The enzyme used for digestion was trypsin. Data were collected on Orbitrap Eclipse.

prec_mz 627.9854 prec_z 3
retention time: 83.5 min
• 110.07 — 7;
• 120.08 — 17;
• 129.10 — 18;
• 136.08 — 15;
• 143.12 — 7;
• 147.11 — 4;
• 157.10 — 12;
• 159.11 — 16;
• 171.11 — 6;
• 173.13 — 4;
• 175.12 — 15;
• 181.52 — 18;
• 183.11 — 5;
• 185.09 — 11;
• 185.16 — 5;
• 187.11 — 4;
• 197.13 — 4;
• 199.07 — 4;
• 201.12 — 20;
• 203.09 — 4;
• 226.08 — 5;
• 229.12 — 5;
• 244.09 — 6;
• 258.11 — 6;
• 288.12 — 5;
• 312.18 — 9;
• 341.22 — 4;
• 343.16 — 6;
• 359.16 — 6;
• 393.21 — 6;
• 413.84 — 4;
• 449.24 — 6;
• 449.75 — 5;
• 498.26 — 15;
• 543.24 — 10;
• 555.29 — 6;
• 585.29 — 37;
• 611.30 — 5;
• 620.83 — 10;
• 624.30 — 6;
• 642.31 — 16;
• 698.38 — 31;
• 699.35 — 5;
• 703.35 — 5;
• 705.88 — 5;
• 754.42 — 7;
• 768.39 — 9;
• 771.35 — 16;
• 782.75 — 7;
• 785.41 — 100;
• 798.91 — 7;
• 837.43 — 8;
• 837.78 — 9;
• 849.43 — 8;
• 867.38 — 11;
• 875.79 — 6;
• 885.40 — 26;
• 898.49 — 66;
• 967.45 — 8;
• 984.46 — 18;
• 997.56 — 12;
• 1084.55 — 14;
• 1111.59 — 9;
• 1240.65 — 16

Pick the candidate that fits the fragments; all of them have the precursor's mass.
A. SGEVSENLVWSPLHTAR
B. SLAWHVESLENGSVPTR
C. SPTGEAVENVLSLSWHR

Candidate C: SPTGEAVENVLSLSWHR. Matched ions (b and y): 2 for A, 2 for B and 23 for C.

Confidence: near certain
Explained peaks: 785.41 is y6 | 898.49 is y7 | 585.29 is y4 | 698.38 is y5 | 885.40 is b9 | 201.12 is LS internal | 984.46 is b10 | 1240.65 is y10 | 771.35 is b8 | 642.31 is b7 | 175.12 is y1 | 498.26 is y3 | 997.56 is y8 | 157.10 is a2 | 185.09 is b2 | 867.38 is b9-H2O | 620.83 is y10²⁺ | 543.24 is b6 | 312.18 is y2 | 1111.59 is y9 | 967.45 is b10-NH3 | 849.43 is y15²⁺ | 798.91 is y14²⁺ | 110.07 is immonium H | 143.12 is AV-CO internal | 393.21 is y6²⁺ | 258.11 is GEA internal | 343.16 is b4 | 244.09 is EN internal | 624.30 is b7-H2O | 359.16 is TGEA internal | 171.11 is AV internal | 183.11 is LS-H2O internal | 449.75 is y7²⁺ | 705.88 is y12²⁺ | 226.08 is EN-H2O internal | 229.12 is VE internal | 288.12 is TGE internal | 173.13 is LS-CO internal